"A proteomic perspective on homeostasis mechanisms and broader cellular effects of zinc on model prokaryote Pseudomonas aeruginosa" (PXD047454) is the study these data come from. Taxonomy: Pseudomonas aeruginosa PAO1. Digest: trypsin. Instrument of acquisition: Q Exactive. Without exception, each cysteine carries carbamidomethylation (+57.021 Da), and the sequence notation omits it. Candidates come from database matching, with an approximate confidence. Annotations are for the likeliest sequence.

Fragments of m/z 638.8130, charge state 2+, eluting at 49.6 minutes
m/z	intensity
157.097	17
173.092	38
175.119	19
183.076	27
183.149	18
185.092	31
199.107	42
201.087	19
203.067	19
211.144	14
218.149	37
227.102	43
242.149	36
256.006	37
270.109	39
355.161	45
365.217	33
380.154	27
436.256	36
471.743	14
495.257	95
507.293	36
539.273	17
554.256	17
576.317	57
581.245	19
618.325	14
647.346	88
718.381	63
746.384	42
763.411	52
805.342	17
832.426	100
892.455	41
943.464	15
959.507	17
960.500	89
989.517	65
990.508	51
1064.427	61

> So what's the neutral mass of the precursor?
1275.611 Da [(m/z − 1.00728) × 2].

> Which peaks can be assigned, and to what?
y2+ +AK (218.149), y3+ +F (365.217), y4+ +A (436.256), y5+ +A (507.293), y7+ +QQ (763.411), y8+ +E (892.455), y9++ +P (495.257), b2+ +EA (201.087), y6-NH3+ (618.325), y7-NH3+ (746.384), b2-H2O+ (183.076), b3-H2O+ (270.109), a2+ (173.092), int(PEQ) (355.161), int(PEQQA) (554.256)

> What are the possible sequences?
EASPEQQAAFAK
Certainty: 99%
Could also be: nothing close

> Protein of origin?
SMc04008-like domain-containing protein (PA3440, Q9HYG6), residues 87 to 98.

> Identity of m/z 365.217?
m/z 365.217 represents y3+, namely the last 3 residues (FAK), charge 1+.